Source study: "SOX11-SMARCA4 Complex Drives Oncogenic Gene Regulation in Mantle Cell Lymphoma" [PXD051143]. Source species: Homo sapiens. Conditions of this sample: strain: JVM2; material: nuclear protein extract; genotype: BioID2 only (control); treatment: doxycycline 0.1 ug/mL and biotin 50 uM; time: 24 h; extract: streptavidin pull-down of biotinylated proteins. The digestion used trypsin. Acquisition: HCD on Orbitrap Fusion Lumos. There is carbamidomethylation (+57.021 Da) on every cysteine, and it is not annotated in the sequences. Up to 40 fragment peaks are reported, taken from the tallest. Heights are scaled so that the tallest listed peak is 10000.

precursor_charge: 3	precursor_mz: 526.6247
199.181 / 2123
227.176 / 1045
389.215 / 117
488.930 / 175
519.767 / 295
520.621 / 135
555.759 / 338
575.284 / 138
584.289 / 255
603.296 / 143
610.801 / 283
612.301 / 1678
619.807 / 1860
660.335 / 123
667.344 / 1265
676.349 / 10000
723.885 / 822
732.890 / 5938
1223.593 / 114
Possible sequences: {"ILLAELEQLKGQGK with a calcium ion in place of two protons (+37.947 Da); the site is not settled": "40%"}
Ion assignments:
  389.22 y4
  519.77 y9++
  584.29 y10++
  619.81 y11++
  676.35 y12++
  732.89 y13++
  488.93 y13+++
  227.18 b2
  575.28 y10-H2O++
  610.80 y11-H2O++
  667.34 y12-H2O++
  723.89 y13-H2O++
  199.18 a2
  520.62 p-H2O+++